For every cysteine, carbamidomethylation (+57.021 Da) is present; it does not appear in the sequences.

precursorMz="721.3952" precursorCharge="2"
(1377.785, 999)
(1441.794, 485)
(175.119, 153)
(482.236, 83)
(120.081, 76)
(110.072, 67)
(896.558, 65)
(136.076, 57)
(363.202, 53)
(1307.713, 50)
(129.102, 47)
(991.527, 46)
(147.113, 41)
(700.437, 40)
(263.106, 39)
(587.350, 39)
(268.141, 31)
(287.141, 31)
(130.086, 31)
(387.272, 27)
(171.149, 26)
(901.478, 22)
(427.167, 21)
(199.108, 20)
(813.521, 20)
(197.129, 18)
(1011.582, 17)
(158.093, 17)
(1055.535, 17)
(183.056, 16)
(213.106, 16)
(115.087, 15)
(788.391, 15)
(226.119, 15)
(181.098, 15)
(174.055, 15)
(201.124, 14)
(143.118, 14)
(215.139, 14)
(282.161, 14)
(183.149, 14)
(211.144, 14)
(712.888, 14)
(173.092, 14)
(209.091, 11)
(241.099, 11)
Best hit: [Gln->pyro-Glu]-QRVDM[Oxidation]LLAELVR - very strong
Modified residues: cyclisation to pyroglutamate on the N-terminus and oxidation on M5; Error: -0.0 ppm; Matched intensity: 36%; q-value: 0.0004; Observed mass: 1440.776 Da; Residues the ladder does not order: Q1-R2, V3-D4, A8-E9, L10-V11
Fragment ions:
175.119 → y1
387.272 → y3
587.350 → y5
700.437 → y6
813.521 → y7
268.141 → b2
482.236 → b4
158.093 → y1-17
896.558 → y8-64
1011.582 → y9-64
991.527 → b9-64
712.888 → prec-17(2+)
1441.794 → prec

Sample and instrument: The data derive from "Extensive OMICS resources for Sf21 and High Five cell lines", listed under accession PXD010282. Species listed for the study: Spodoptera frugiperda and Trichoplusia ni. The digestion used trypsin. The software merged each recognised isotope cluster into one peak at charge 1.